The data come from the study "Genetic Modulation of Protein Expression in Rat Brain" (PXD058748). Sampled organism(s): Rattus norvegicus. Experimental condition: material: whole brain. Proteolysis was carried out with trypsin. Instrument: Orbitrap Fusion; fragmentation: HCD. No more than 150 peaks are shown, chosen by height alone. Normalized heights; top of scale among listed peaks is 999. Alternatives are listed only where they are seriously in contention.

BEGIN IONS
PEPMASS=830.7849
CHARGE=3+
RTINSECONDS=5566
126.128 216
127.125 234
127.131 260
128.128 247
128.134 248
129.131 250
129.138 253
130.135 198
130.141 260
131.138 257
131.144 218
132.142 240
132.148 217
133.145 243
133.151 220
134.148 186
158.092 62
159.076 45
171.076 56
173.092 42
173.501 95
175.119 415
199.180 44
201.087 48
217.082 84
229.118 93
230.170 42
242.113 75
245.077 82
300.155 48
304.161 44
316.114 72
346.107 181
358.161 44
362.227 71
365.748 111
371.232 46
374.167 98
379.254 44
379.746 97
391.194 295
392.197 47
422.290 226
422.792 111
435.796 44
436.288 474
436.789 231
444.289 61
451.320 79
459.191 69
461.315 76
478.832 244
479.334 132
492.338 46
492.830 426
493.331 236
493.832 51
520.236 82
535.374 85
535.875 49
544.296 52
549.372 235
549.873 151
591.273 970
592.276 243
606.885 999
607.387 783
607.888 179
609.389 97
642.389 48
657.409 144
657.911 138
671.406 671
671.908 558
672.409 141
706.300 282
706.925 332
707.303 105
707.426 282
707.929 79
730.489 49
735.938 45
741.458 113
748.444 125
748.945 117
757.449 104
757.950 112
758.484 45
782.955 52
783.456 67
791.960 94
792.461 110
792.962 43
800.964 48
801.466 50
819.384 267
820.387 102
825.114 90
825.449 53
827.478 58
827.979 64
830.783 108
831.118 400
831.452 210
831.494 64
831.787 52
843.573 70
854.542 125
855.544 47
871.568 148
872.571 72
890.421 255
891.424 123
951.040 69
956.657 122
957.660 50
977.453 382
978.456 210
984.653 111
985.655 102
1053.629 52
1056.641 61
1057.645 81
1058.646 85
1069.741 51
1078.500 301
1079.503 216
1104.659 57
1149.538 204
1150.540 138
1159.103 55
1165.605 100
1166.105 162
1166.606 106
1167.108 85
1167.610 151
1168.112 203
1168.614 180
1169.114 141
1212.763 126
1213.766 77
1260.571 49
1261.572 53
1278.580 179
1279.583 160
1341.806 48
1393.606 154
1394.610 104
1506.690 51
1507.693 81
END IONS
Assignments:
- 606.885: b8²⁺
- 591.273: y5
- 607.387: b8²⁺+i
- 671.406: b9²⁺
- 671.908: b9²⁺+i
- 436.288: b5²⁺
- 492.830: b6²⁺
- 175.119: y1
- 977.453: y9
- 706.925: b10²⁺
- 1078.500: y10
- 391.194: y3
- 706.300: y6
- 707.426: b10²⁺+i
- 819.384: y7
- 127.131: tag reporter
- 130.141: tag reporter
- 131.138: tag reporter
- 890.421: y8
- 129.138: tag reporter
- 129.131: tag reporter
- 128.134: tag reporter
- 128.128: tag reporter
- 592.276: y5+i
- 133.145: tag reporter
- 132.142: tag reporter
- 493.331: b6²⁺+i
- 549.372: b7²⁺
- 127.125: tag reporter
- 436.789: b5²⁺+i
- 133.151: tag reporter
- 131.144: tag reporter
- 132.148: tag reporter
- 1079.503: y10+i
- 126.128: tag reporter
- 978.456: y9+i
- 1149.538: y11
- 130.135: tag reporter
- 134.148: tag reporter
- 1278.580: y12
- 607.888: b8²⁺+2i
- 1279.583: y12+i
- 1393.606: y13
- 549.873: b7²⁺+i
- 871.568: b5
- 672.409: b9²⁺+2i
- 1150.540: y11+i
- 1212.763: b8
- 854.542: b5-NH3
- 748.444: b11-H2O²⁺
- 891.424: y8+i
- 956.657: a6
- 748.945: b11-H2O²⁺+i
- 741.458: b4-NH3
- 757.950: b11²⁺+i
- 984.653: b6
- 792.461: b12-H2O²⁺+i
- 830.783: precursor³⁺
- 707.303: y6+i
- 1394.610: y13+i
- 757.449: b11²⁺
- 985.655: b6+i
- 820.387: y7+i
- 374.167: y3-NH3
- 379.746: b4²⁺
- 791.960: b12-H2O²⁺
- 229.118: internal LD
- 825.114: precursor-NH3³⁺
- 217.082: internal ES
- 245.077: internal DE
- 520.236: y4
- 1507.693: y14+i
- 707.929: b10²⁺+2i
- 1213.766: b8+i
- 461.315: b1
- 316.114: internal DEA
- 872.571: b5+i
- 843.573: a5
- 827.979: b13-H2O²⁺+i
- 158.092: y1-NH3
- 827.478: b13-H2O²⁺
- 1261.572: y12-H2O+i
- 825.449: precursor-NH3³⁺+i
- 1506.690: y14
- 493.832: b6²⁺+2i
- 957.660: a6+i
- 801.466: b12²⁺+i
- 1260.571: y12-H2O
- 730.489: a4
- 800.964: b12²⁺
- 201.087: internal EA
- 300.155: internal ALD
- 642.389: b3-NH3
- 1341.806: b9
- 392.197: y3+i
- 855.544: b5-NH3+i
- 371.232: b4-NH3²⁺
- 758.484: b4
- 159.076: internal SA
- 358.161: internal LDE
- 304.161: y2
- 792.962: b12-H2O²⁺+2i
- 173.092: internal AT
Proposed peptides:
- [TMTpro]-RPTVLILDEATSALDAESER [very high]
Modified residues: a TMTpro tag on the N-terminus | Mass error: +1.2 ppm | Share of listed intensity explained: 79% | Species: Rattus norvegicus | Order taken from the database: P2-V4